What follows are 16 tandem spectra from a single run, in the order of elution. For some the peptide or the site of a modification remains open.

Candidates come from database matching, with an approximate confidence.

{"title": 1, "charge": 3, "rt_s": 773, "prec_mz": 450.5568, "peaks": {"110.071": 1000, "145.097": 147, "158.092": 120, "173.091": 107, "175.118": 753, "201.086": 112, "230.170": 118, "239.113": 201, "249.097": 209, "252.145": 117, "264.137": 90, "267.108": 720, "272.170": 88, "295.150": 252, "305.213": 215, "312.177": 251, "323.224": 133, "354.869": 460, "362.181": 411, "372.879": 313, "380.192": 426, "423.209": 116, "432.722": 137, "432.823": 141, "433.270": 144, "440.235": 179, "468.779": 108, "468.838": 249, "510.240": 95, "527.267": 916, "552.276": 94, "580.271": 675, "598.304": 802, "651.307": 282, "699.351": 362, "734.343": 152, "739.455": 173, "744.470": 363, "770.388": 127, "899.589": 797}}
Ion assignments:
175.118 y1 +R
312.177 y2 +H
440.235 y3 +Q
527.267 y4 +S
264.137 y4²⁺
598.304 y5 +A
699.351 y6 +T
770.388 y7 +A
267.108 b2 +HE
380.192 b3 +L
580.271 b5 +AE
651.307 b6 +A
158.092 y1-NH3
295.150 y2-NH3
423.209 y3-NH3
510.240 y4-NH3
249.097 b2-H2O
362.181 b3-H2O
734.343 b7-H2O
239.113 a2
552.276 a5
145.097 internal AT-CO
173.091 internal AT
201.086 internal AE
110.071 immonium H
Best match: HELAEATASQHR
Est. probability: 99%
Close rivals: none in contention
Elemental formula: C55H88N20O20
Calculated monoisotopic mass: 1348.6484 Da
Order taken from the database: H1-E2, A4-E5

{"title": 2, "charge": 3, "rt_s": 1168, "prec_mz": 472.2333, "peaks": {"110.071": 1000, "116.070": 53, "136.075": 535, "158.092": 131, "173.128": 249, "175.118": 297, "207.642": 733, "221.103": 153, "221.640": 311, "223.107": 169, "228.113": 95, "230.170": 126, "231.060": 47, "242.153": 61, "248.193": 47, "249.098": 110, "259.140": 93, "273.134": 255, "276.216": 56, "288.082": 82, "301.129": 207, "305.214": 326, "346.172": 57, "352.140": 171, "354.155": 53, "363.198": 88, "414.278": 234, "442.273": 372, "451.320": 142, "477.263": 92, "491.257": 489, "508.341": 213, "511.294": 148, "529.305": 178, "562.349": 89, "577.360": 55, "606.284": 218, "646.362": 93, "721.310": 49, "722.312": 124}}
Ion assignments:
175.118 y1 +R
363.198 y3 +ST
491.257 y5 +GA
606.284 y6 +D
721.310 y7 +D
442.273 b1 +[TMTpro]-H
221.640 b1²⁺
529.305 b2 +S
158.092 y1-NH3
259.140 y2-NH3
346.172 y3-NH3
511.294 b2-H2O
414.278 a1
231.060 internal DD
288.082 internal DDG
110.071 immonium H
136.075 immonium Y
305.214 cleaved tag
722.312 y7 isotope
Best match: [TMTpro]-HSYDDGASTR picked at isotope +2
Est. probability: 99%
Close rivals: none in contention
Elemental formula: C52[13C]7H90N16[15N]2O22
Calculated monoisotopic mass: 1411.6653 Da
Order taken from the database: G6-A7, S8-T9

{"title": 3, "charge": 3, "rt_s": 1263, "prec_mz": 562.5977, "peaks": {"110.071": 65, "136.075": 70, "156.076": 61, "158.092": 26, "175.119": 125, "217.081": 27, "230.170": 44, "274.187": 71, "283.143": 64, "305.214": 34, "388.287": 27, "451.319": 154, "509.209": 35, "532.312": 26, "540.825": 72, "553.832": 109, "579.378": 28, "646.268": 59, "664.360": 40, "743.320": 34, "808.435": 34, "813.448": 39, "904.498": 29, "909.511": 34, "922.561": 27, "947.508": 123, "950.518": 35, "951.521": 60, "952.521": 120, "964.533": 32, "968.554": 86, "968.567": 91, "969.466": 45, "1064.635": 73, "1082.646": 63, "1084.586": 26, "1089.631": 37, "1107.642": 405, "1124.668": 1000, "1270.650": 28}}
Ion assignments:
451.319 y1 +K[TMTpro]
579.378 y2 +Q
909.511 y5 +QDS
217.081 b2 +TD
305.214 cleaved tag
Best match: TDDSQETQDSQK[TMTpro]
Est. probability: 75%
Close rivals: none in contention

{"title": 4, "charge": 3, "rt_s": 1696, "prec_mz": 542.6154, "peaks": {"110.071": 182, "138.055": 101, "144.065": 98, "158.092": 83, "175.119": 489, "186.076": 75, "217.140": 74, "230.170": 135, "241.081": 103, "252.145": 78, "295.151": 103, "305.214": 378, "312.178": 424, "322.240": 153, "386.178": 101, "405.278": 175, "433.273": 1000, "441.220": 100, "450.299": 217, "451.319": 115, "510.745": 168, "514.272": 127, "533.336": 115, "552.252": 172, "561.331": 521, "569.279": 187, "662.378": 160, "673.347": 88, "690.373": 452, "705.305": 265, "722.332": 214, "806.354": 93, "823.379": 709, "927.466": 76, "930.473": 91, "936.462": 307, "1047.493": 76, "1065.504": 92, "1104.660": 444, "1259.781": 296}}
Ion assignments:
175.119 y1 +R
312.178 y2 +H
441.220 y3 +E
569.279 y4 +Q
722.332 y5 +H[Oxidation]
823.379 y6 +T
936.462 y7 +L
1065.504 y8 +E
433.273 b1 +[TMTpro]-Q
561.331 b2 +Q
690.373 b3 +E
158.092 y1-NH3
295.151 y2-NH3
552.252 y4-NH3
705.305 y5-NH3
806.354 y6-NH3
1047.493 y8-H2O
673.347 b3-NH3
405.278 a1
533.336 a2
662.378 a3
110.071 immonium H
305.214 cleaved tag
Best match: [TMTpro]-QQELTH[Oxidation]QEHR
Est. probability: 90%
Close rivals: none in contention
Elemental formula: C61[13C]7H109N21[15N]2O23
Calculated monoisotopic mass: 1624.8242 Da
Order taken from the database: none

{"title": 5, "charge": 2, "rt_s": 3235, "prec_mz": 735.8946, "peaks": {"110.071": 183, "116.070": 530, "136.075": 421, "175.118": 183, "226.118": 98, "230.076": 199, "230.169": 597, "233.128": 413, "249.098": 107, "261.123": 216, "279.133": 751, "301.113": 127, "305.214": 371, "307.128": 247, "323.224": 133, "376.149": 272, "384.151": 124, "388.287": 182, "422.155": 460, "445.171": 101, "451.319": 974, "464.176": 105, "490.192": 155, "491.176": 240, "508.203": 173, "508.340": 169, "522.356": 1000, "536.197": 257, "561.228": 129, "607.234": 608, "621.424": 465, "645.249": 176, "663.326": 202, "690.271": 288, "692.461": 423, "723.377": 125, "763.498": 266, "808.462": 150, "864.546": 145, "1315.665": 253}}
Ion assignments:
451.319 y1 +K[TMTpro]
508.340 y2 +G
808.462 y4 +NW
663.326 b3 +[TMTpro]-QDN[Deamidated]
305.214 cleaved tag
Best match: [TMTpro]-QDN[Deamidated]NWGK[TMTpro]
Est. probability: 40%
Close rivals: none in contention

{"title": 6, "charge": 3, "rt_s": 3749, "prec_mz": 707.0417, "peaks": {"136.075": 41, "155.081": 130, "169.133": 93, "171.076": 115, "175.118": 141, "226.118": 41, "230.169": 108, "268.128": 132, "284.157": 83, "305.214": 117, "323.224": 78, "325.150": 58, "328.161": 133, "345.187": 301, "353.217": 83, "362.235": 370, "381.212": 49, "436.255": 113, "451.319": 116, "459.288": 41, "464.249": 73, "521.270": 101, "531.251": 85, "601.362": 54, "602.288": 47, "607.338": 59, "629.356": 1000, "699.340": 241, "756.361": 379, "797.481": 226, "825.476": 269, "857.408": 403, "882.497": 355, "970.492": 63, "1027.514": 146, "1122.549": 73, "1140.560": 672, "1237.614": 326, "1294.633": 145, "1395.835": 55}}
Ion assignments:
175.118 y1 +R
345.187 y3 +P[Oxidation]G
531.251 y5 +GE
602.288 y6 +A
699.340 y7 +P
756.361 y8 +G
857.408 y9 +T
970.492 y10 +L
1027.514 y11 +G
1140.560 y12 +P[Oxidation]
1237.614 y13 +P
1294.633 y14 +G
362.235 b1 +[TMTpro]-G
459.288 b2 +P
629.356 b4 +P[Oxidation]G
825.476 b6 +PV
882.497 b7 +G
328.161 y3-NH3
1122.549 y12-H2O
601.362 a4
797.481 a6
155.081 internal GP
171.076 internal P[Oxidation]G
226.118 internal GPA
268.128 internal PP[Oxidation]G
284.157 internal P[Oxidation]GL
325.150 internal GPP[Oxidation]G
381.212 internal PP[Oxidation]GL
464.249 internal PP[Oxidation]GPV
521.270 internal PP[Oxidation]GPVG
305.214 cleaved tag
Best match: [TMTpro]-GPP[Oxidation]GPVGPP[Oxidation]GLTGPAGEP[Oxidation]GR
Est. probability: 75%
Close rivals: none in contention

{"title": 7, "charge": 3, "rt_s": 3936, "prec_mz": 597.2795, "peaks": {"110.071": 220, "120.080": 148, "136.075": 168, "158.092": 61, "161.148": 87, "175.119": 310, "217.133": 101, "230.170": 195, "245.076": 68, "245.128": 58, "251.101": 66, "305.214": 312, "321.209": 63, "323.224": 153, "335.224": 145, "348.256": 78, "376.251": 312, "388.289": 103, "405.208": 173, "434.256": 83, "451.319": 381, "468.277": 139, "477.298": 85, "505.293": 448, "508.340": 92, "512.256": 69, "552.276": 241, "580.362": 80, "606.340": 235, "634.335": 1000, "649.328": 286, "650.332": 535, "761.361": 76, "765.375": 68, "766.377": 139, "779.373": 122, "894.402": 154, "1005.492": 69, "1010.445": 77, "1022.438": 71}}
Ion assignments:
175.119 y1 +R
405.208 y3 +TE
552.276 y4 +F
649.328 y5 +P
1022.438 y8 +EDE
376.251 b1 +[TMTpro]-A
505.293 b2 +E
634.335 b3 +E
765.375 b4 +M
158.092 y1-NH3
348.256 a1
477.298 a2
606.340 a3
217.133 internal PF-CO
245.076 internal ED
245.128 internal PF
120.080 immonium F
305.214 cleaved tag
650.332 y5 isotope
766.377 b4 isotope
Best match: [TMTpro]-AEEMEDEPFTER picked at isotope +3
Est. probability: 99%
Close rivals: none in contention
Elemental formula: C69[13C]7H116N16[15N]2O29S
Calculated monoisotopic mass: 1785.8052 Da
Order taken from the database: E5-E7, T10-E11

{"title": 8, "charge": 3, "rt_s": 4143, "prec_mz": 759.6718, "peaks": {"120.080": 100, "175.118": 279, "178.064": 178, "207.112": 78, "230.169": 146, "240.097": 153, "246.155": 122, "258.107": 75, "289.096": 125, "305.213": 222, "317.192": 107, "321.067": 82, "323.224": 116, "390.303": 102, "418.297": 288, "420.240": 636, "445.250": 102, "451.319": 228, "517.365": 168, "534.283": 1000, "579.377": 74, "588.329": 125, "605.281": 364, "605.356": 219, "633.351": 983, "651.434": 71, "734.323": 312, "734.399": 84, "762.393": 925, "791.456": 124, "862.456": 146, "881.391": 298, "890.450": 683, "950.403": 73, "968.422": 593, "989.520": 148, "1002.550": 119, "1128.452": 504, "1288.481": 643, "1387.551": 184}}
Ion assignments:
175.118 y1 +R
246.155 y2 +A
317.192 y3 +A
445.250 y4 +Q
605.281 y5 +C[Carbamidomethyl]
734.323 y6 +E
881.391 y7 +F
968.422 y8 +S
1128.452 y9 +C[Carbamidomethyl]
1288.481 y10 +C[Carbamidomethyl]
1387.551 y11 +V
420.240 b1 +[TMTpro]-N[Deamidated]
534.283 b2 +N
633.351 b3 +V
762.393 b4 +E
890.450 b5 +Q
989.520 b6 +V
950.403 y8-H2O
605.356 a3
734.399 a4
862.456 a5
240.097 internal EQ-H2O
258.107 internal EQ
289.096 internal C[Carbamidomethyl]Q
321.067 internal C[Carbamidomethyl]C[Carbamidomethyl]
120.080 immonium F
305.213 cleaved tag
Best match: [TMTpro]-N[Deamidated]NVEQVC[Carbamidomethyl]C[Carbamidomethyl]SFEC[Carbamidomethyl]QAAR
Est. probability: 95%
Close rivals: none in contention
Elemental formula: C85[13C]7H146N26[15N]2O33S3
Calculated monoisotopic mass: 2275.9945 Da
Order taken from the database: none

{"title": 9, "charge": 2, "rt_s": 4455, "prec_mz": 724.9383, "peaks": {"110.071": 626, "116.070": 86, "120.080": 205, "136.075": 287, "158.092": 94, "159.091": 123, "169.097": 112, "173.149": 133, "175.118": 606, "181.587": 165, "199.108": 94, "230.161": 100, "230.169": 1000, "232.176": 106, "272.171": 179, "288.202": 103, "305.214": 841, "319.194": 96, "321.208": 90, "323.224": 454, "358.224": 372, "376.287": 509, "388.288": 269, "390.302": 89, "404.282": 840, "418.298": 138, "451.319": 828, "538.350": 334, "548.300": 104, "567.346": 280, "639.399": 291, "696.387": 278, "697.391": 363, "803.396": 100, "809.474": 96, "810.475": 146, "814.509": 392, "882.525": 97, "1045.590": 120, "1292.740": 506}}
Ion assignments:
451.319 y1 +K[TMTpro]
538.350 y2 +S
639.399 y3 +T
404.282 b1 +[TMTpro]-V
567.346 b2 +Y
696.387 b3 +E
809.474 b4 +L
376.287 a1
136.075 immonium Y
305.214 cleaved tag
697.391 b3 isotope
810.475 b4 isotope
Best match: [TMTpro]-VYELTSK[TMTpro] picked at isotope +1
Est. probability: 99%
Close rivals: none in contention
Elemental formula: C54[13C]14H112N10[15N]4O19
Calculated monoisotopic mass: 1446.8579 Da
Order taken from the database: none

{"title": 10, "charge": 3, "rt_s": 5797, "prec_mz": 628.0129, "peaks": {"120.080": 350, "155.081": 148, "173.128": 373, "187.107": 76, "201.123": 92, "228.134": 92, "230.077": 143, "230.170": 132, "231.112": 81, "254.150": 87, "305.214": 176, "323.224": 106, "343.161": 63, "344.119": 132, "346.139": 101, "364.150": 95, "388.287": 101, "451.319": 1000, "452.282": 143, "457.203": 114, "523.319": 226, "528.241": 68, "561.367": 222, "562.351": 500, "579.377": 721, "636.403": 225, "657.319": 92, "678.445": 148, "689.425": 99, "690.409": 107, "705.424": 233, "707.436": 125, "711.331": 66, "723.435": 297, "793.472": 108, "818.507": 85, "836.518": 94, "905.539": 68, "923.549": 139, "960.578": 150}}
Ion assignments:
451.319 y1 +K[TMTpro]
579.377 y2 +Q
678.445 y3 +V
793.472 y4 +D
201.123 b2 +SI
657.319 b6
561.367 y2-H2O
562.351 y2-NH3
711.331 b7-NH3
173.128 a2
228.134 internal IN
230.077 internal ND
343.161 internal IND
344.119 internal NDN
346.139 internal FTD-H2O
364.150 internal FTD
457.203 internal INDN
120.080 immonium F
305.214 cleaved tag
Best match: SINDNIAIFTDVQK[TMTpro]
Est. probability: 90%
Close rivals: none in contention
Elemental formula: C77[13C]7H137N19[15N]2O27
Calculated monoisotopic mass: 1881.0168 Da
Order taken from the database: S1-I2, N3-I6, A7-T10

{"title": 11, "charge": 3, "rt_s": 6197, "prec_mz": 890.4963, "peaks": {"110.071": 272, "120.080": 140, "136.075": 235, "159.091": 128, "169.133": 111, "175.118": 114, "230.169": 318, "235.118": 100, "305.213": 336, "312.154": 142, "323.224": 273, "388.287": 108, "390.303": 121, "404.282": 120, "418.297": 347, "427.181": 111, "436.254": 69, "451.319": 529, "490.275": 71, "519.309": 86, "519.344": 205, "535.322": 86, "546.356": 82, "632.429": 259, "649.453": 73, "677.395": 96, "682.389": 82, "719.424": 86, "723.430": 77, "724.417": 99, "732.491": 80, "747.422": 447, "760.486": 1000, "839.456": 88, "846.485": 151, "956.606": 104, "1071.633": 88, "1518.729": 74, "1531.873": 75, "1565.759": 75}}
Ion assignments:
451.319 y1 +K[TMTpro]
724.417 y4 +GTN[Deamidated]
418.297 b1 +[TMTpro]-L
519.344 b2 +T
632.429 b3 +L
760.486 b4 +Q
956.606 b6 +PV
1071.633 b7 +D
390.303 a1
732.491 a4
312.154 internal PVD
305.213 cleaved tag
Best match: [TMTpro]-LTLQPVDNSTISLQMGTN[Deamidated]K[TMTpro]
Est. probability: 45%
Close rivals: [TMTpro]-LTLQPVDN[Deamidated]STISLQMGTNK[TMTpro], probability 25%; [TMTpro]-LTLQPVDNSTISLQMGTNK[TMTpro] picked at isotope +1, probability 10%

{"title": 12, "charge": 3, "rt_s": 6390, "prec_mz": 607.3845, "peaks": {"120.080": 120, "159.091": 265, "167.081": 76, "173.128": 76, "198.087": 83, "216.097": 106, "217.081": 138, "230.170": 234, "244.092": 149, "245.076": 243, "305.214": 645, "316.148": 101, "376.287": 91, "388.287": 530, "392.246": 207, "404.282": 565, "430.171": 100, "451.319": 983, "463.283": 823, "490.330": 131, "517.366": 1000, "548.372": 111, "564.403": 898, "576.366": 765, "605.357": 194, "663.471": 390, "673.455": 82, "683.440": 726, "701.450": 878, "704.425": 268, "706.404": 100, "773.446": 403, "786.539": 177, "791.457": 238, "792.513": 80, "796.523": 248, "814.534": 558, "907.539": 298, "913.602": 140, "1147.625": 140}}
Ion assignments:
451.319 y1 +K[TMTpro]
564.403 y2 +L
663.471 y3 +V
792.513 y4 +E
907.539 y5 +N[Deamidated]
404.282 b1 +[TMTpro]-V
517.366 b2 +L
701.450 b4 +PS
814.534 b5 +I
913.602 b6 +V
683.440 b4-H2O
796.523 b5-H2O
376.287 a1
673.455 a4
786.539 a5
217.081 internal N[Deamidated]E-CO
245.076 internal N[Deamidated]E
305.214 cleaved tag
Best match: [TMTpro]-VLPSIVN[Deamidated]EVLK[TMTpro]
Est. probability: 99%
Close rivals: none in contention
Elemental formula: C72[13C]14H148N14[15N]4O23
Calculated monoisotopic mass: 1819.1316 Da
Order taken from the database: P3-S4

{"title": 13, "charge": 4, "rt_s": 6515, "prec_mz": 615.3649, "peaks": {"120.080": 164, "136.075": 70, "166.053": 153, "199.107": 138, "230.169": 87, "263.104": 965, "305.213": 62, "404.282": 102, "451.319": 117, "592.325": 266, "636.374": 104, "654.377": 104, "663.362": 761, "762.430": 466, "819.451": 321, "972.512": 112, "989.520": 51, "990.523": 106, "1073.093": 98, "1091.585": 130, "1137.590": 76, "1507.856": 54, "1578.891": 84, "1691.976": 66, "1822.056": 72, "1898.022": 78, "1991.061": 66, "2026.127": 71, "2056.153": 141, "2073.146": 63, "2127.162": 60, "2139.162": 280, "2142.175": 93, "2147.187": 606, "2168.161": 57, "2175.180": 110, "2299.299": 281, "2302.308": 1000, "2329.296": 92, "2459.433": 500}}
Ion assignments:
451.319 y1 +K[TMTpro]
1507.856 y8
1578.891 y9 +A
1691.976 y10 +L
404.282 b1 +[TMTpro]-V
654.377 b3 +YS
1822.056 b11
136.075 immonium Y
305.213 cleaved tag
Best match: [TMTpro]-VYSILASTLK[TMTpro]DEGK[TMTpro] plus a sodium ion in place of a proton (+21.982 Da), site not determined
Est. probability: 40%
Close rivals: none in contention

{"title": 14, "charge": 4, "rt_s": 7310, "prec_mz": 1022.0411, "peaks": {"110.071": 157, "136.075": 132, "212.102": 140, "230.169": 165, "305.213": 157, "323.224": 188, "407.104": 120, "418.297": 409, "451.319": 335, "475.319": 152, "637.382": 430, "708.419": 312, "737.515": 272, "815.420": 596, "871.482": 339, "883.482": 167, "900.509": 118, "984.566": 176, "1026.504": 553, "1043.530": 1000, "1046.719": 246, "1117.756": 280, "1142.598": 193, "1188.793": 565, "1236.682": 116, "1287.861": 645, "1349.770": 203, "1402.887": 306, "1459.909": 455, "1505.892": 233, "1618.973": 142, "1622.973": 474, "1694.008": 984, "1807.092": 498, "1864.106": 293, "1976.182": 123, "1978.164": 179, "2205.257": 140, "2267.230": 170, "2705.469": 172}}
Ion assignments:
451.319 y1 +K[TMTpro]
637.382 y3 +GE
708.419 y4 +A
871.482 y5 +Y
984.566 y6 +I
737.515 b1 +[TMTpro]-K[TMTpro]
1046.719 b4 +PVI
1117.756 b5 +A
1188.793 b6 +A
1287.861 b7 +V
1402.887 b8 +N[Deamidated]
1459.909 b9 +G
1622.973 b10 +Y
1694.008 b11 +A
1807.092 b12 +L
1864.106 b13 +G
1978.164 b15 +GG
2267.230 b17 +C[Carbamidomethyl]E
407.104 internal MC[Carbamidomethyl]D
136.075 immonium Y
305.213 cleaved tag
Best match: [TMTpro]-K[TMTpro]PVIAAVN[Deamidated]GYALGGGC[Carbamidomethyl]ELAMMC[Carbamidomethyl]DIIYAGEK[TMTpro]
Est. probability: 98%
Close rivals: none in contention
Elemental formula: C162[13C]21H297N37[15N]6O52S4
Calculated monoisotopic mass: 4084.1327 Da
Order taken from the database: P2-I4, C16-E17, L18-I24, G28-E29

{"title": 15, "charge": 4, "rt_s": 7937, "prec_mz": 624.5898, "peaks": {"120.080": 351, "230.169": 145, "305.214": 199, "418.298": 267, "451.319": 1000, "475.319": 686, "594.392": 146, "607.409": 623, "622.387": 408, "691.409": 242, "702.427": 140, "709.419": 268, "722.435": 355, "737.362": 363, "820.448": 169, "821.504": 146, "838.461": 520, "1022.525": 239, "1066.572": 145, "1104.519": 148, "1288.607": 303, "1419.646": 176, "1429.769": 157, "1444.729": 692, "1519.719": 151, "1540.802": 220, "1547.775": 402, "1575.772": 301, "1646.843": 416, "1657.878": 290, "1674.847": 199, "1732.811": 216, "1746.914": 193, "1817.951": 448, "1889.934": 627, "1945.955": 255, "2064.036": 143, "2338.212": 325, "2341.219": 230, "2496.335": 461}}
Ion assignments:
451.319 y1 +K[TMTpro]
607.409 y3 +GV
722.435 y4 +D
821.504 y5 +V
1657.878 y12
418.298 b1 +[TMTpro]-L
475.319 b2 +G
622.387 b3 +F
709.419 b4 +S
838.461 b5 +E
1104.519 b7 +VE[Cation:Ca]
1444.729 b10 +LVQ
1575.772 b11 +M
1674.847 b12 +V
1945.955 b15 +VDG
1540.802 y11-H2O
691.409 b4-H2O
820.448 b5-H2O
594.392 a3
1547.775 a11
1646.843 a12
120.080 immonium F
305.214 cleaved tag
Best match: [TMTpro]-LGFSEVELVQMVVDGVK[TMTpro], carrying a calcium ion in place of two protons (+37.947 Da) at an undetermined site
Est. probability: 90%
Close rivals: none in contention

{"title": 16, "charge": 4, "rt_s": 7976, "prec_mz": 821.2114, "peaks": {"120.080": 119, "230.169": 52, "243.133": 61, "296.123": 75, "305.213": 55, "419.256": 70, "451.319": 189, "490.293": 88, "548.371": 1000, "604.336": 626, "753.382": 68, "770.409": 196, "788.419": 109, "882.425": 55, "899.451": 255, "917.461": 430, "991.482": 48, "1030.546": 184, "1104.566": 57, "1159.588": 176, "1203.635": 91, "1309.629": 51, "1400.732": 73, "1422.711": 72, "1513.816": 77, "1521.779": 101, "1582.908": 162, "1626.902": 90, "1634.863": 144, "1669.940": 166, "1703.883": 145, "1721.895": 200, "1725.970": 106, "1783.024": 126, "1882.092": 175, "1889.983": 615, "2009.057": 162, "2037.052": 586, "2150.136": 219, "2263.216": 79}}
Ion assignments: no ion series assigned
Best match: none found

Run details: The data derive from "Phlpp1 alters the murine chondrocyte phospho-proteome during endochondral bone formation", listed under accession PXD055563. Species: Mus musculus. Recorded for this sample: material: chondrocytes; extract: total protein (unenriched); fraction: 11. Proteins were cut into peptides with trypsin. Instrument | Orbitrap Fusion Lumos.